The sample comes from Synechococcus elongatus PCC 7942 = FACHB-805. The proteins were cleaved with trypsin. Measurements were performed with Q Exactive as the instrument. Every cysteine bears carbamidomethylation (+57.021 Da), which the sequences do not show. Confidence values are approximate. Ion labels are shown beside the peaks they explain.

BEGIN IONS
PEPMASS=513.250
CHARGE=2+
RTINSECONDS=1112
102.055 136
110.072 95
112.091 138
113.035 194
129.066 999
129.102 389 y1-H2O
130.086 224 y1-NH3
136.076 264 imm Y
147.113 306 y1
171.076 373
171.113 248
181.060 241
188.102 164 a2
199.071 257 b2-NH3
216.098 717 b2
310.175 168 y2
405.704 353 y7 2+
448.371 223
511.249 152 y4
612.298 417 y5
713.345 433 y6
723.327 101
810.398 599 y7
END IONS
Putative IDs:
* TNPTTNSYK 0.99
PTMs: none; Chemical formula: C43H68N12O17; Intensity explained: 62%; Termini: one end was not made by the enzyme; Residues the ladder does not order: T1-N2, N6-S7